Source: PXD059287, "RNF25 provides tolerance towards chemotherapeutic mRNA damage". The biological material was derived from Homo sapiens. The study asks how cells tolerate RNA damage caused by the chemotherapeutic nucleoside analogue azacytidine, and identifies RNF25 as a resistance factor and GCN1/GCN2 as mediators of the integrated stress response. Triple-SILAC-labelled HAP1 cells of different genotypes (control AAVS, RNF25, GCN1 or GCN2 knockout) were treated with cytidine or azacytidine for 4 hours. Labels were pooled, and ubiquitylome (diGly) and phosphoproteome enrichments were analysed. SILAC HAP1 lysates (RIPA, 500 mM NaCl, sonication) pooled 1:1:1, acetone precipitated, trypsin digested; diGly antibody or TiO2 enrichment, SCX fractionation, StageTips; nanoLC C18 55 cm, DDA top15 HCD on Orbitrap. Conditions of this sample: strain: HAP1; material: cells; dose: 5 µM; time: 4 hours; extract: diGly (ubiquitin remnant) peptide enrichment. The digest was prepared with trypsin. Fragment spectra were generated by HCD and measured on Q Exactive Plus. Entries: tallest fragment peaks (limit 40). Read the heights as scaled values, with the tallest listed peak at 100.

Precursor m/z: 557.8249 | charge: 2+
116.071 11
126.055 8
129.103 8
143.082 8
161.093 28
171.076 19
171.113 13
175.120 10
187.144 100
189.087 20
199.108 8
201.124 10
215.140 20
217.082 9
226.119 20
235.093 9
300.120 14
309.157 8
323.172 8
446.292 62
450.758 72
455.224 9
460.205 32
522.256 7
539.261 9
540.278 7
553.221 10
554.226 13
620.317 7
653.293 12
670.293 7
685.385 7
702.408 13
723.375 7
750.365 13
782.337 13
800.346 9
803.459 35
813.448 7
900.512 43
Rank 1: TIPTQQPPTK(+4)
Chance of being right: 80%
Next best: something unlisted [20%]
Precursor neutral mass: 1113.635 Da
Peak labels:
m/z 171.11: internal PT-CO
m/z 187.14: a(2)+
m/z 199.11: internal PT
m/z 215.14: b(2)+
m/z 226.12: internal QP
m/z 323.17: internal QPP
m/z 446.29: y(4)+
m/z 450.76: y(8)++
m/z 455.22: internal PTQQ
m/z 685.39: y(6)-NH3+
m/z 702.41: y(6)+
m/z 803.46: y(7)+
m/z 900.51: y(8)+